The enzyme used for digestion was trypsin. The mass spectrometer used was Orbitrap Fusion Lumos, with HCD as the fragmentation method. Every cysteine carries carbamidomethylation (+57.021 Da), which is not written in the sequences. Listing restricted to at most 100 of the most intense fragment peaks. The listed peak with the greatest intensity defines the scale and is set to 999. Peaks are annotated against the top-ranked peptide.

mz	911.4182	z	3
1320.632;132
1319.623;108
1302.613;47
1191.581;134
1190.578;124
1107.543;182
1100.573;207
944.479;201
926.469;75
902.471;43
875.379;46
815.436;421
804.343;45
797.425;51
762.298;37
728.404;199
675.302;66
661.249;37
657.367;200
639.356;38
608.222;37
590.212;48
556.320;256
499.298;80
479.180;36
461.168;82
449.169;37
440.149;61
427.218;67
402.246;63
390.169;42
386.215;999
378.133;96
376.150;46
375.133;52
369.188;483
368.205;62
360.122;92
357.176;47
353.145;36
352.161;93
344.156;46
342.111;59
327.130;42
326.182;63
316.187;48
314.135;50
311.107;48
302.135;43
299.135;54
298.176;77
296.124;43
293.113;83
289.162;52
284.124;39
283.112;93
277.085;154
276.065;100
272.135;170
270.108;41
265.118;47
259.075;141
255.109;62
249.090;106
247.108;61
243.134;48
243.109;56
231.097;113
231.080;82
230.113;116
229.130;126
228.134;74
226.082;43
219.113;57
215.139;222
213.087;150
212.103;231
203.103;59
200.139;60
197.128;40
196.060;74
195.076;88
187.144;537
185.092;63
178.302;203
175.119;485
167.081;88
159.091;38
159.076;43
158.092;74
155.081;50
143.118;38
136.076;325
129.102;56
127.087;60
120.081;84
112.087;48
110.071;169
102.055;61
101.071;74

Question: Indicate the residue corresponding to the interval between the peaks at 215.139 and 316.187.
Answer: Between the peaks lies a gap of 101.048, matching threonine (T), for which the residue mass is 101.048.

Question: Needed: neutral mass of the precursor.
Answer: 2731.233 Da, which is the difference m/z − 1.00728 multiplied by 3.

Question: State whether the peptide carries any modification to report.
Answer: Yes. Modification(s): oxidation on M5 and oxidation on M14.

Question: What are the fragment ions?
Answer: 386.215 y3, 187.144 a2, 175.119 y1, 369.188 y3-17, 815.436 y8, 136.076 imm. Y, 556.320 y5, 212.103 internal PN, 215.139 b2, 944.479 y9, 657.367 y6, 728.404 y7, 1107.543 y10, 272.135 y2-17, 277.085 internal EM(+15.99), 213.087 internal TE-18, 259.075 internal EM(+15.99)-18, 1191.581 y11-64 13C, 1320.632 y12-64 13C, 1190.578 y11-64, 230.113 internal TQ, 231.097 internal TE, 1319.623 y12-64, 249.090 internal M(+15.99)T, 378.133 internal TEM(+15.99), 283.112 internal M(+15.99)Y-28, 360.122 internal TEM(+15.99)-18, 293.113 internal YE, 231.080 internal M(+15.99)T-18, 499.298 y4, 298.176 b3-18, 926.469 y9-18, 101.071 imm. Q, 228.134 internal NL, 158.092 y1-17, 427.218 b4-18, 675.302 b6-18, 368.205 y3-18, 440.149 internal EM(+15.99)Y, 102.055 imm. E, 200.139 internal NL-28, 203.103 internal TE-28, 243.109 internal QN, 289.162 y2, 797.425 y8-18, 316.187 b3, 112.087 imm. R-17, 311.107 internal M(+15.99)Y, 243.134 internal LE, 265.118 internal YE-28, 357.176 internal NLE, 344.156 internal TQN, 875.379 b8-18, 804.343 b7-18, 159.076 internal SA, 302.135 internal TEA, 390.169 internal LEM(+15.99), 197.128 b2-18, 284.124 internal TEA-18, 639.356 y6-18, 449.169 internal M(+15.99)TEA, 479.180 internal TEM(+15.99)T

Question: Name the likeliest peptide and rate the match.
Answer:
* TLTEM(+15.99)TEATQNLEM(+15.99)YESATGIPNR (near certain)

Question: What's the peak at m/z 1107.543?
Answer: m/z 1107.543 is labelled y10, which refers to the last 10 residues (YESATGIPNR), charge 1+.

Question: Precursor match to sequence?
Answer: The deviation from the calculated m/z of 911.4178 is +0.4 ppm.

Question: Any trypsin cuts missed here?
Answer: None.